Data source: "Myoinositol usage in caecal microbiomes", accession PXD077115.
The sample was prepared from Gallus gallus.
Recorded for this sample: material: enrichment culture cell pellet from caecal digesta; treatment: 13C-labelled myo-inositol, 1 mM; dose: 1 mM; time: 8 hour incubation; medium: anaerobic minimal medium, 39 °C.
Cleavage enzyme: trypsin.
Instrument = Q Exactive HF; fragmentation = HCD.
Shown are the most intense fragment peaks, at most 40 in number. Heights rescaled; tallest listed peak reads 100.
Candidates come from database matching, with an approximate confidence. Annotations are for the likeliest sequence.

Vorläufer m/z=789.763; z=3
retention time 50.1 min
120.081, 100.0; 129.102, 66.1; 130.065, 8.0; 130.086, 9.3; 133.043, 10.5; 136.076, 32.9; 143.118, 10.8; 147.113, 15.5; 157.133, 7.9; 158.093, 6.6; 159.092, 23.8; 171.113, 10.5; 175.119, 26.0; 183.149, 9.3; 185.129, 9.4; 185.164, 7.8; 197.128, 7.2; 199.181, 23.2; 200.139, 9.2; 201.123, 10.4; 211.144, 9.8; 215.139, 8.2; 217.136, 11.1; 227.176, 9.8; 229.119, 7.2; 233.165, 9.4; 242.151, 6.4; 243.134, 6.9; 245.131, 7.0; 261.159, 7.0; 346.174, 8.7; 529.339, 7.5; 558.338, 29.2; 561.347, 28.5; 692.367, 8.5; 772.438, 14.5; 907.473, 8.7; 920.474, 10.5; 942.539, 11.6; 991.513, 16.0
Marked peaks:
* 147.113 = y1 +K
* 692.367 = y6
* 920.474 = y8 +DL
* 991.513 = y9 +A
* 907.473 = b8
* 129.102 = y1-H2O
* 130.086 = y1-NH3
* 136.076 = Y immonium
* 159.092 = W immonium
Peptide call: LKGYTSWAIGLSVADLAETIMK
Conf.: 60%
Other candidates: something unlisted (confidence 40%)